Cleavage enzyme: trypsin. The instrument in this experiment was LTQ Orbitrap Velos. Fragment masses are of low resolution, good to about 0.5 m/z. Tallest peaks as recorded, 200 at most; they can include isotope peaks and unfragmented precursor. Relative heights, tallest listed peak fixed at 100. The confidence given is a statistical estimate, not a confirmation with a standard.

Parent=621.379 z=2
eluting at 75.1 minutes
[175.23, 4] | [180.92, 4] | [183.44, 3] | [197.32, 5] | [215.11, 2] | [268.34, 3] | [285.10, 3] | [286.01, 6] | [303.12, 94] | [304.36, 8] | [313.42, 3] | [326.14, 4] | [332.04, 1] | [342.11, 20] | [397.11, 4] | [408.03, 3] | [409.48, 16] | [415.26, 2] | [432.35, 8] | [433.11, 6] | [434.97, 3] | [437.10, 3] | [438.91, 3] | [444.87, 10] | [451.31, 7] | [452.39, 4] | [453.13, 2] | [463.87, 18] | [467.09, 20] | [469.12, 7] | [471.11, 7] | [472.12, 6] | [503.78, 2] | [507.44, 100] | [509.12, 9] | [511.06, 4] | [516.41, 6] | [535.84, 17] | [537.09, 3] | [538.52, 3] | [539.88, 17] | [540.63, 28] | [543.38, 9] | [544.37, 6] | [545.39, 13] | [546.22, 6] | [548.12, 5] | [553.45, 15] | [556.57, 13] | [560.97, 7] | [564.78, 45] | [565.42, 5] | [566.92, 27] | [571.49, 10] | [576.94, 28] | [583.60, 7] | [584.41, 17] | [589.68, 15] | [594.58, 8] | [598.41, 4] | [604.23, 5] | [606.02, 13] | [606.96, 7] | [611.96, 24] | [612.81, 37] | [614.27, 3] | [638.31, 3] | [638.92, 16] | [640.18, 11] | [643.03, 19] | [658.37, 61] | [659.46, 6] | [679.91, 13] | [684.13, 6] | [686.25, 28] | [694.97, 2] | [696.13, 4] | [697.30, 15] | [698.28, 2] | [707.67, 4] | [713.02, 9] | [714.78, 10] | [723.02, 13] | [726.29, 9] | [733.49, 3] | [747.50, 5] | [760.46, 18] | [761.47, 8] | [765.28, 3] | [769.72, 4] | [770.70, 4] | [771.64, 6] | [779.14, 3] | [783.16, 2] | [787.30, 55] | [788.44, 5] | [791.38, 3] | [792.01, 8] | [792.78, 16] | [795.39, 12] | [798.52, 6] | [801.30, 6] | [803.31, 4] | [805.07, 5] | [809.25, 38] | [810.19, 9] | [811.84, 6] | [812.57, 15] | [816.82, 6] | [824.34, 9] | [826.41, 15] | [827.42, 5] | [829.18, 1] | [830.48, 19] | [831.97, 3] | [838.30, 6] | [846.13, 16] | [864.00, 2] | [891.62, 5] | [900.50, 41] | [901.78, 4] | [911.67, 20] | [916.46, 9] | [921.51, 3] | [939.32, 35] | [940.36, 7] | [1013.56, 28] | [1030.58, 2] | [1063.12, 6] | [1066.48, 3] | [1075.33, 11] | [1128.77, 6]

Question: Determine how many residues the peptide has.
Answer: 10 residues.

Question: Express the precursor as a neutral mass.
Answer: From (m/z − 1.00728) × 2 we get 1240.743 Da.

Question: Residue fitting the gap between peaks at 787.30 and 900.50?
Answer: Gap of 113.20 observed, consistent with residue mass 113.08 for leucine or isoleucine (L/I).

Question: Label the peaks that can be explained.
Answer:
303.12	y2 +KR
545.39	y4 +LE
658.37	y5 +L
787.30	y6 +E
900.50	y7 +L
1013.56	y8 +I
507.44	y8²⁺
564.78	y9²⁺ +D
342.11	b3 +LDI
697.30	b6 +LEL
939.32	b8 +LE
285.10	y2-H2O
437.10	b4-H2O
921.51	b8-H2O
546.22	y4 M+1
659.46	y5 M+1
698.28	b6 M+1
788.44	y6 M+1
940.36	b8 M+1

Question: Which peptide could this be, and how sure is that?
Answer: LDILELLEKR
Probability: 0.99

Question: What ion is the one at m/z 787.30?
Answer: m/z 787.30: y6, the last 6 residues (ELLEKR), charge 1+.